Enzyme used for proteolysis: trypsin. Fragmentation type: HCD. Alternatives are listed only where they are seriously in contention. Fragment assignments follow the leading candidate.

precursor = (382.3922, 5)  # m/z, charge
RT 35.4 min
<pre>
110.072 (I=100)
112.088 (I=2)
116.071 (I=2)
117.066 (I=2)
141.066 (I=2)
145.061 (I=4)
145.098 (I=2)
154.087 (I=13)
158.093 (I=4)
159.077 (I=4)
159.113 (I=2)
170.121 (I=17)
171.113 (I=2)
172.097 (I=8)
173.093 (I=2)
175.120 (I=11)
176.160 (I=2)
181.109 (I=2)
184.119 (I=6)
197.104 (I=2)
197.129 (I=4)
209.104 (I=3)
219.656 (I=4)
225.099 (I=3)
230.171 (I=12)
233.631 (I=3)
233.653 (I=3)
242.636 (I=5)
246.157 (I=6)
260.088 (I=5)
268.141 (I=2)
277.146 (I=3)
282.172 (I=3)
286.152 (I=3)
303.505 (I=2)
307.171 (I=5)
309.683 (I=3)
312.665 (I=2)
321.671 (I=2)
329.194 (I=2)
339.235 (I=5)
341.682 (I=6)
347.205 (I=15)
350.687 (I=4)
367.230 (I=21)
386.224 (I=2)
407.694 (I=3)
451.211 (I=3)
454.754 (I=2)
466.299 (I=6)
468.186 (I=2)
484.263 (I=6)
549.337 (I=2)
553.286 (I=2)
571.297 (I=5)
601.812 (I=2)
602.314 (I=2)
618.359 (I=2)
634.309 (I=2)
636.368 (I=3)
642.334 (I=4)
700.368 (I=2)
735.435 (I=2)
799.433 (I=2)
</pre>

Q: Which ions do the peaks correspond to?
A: 175.120 (y1 +R); 246.157 (y2 +A); 347.205 (y3 +T); 484.263 (y4 +H); 242.636 (y4(2+)); 571.297 (y5 +S); 286.152 (y5(2+)); 642.334 (y6 +A); 321.671 (y6(2+)); 407.694 (y8(2+) +GD); 451.211 (y9(2+) +S); 367.230 (b1 +(tmt)-H); 184.119 (b1(2+)); 466.299 (b2 +V); 233.653 (b2(2+)); 307.171 (b3(2+) +M(ox)); 700.368 (b4 +S); 350.687 (b4(2+)); 799.433 (b5 +V); 158.093 (y1-NH3); 329.194 (y3-H2O); 233.631 (y4-H2O(2+)); 553.286 (y5-H2O); 277.146 (y5-H2O(2+)); 312.665 (y6-H2O(2+)); 549.337 (b3-CH4SO); 636.368 (b4-CH4SO); 341.682 (b4-H2O(2+)); 735.435 (b5-CH4SO); 339.235 (a1); 117.066 (int SG-CO); 141.066 (int AS-H2O); 145.061 (int SG); 145.098 (int TA-CO); 159.077 (int AS); 173.093 (int TA); 181.109 (int HA-CO); 197.104 (int SH-CO); 209.104 (int HA); 225.099 (int SH); 260.088 (int SGD); 110.072 (imm(H)); 112.088 (imm(R-NH3)); 230.171 (intact tag)

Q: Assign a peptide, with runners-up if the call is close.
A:
1. (tmt)-HVM(ox)SVHASGDASHTAR | 0.99

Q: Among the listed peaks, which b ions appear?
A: b1, b2, b3, b4 and b5.

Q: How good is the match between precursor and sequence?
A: That is an error of -1.3 ppm, since the calculated m/z is 382.3927.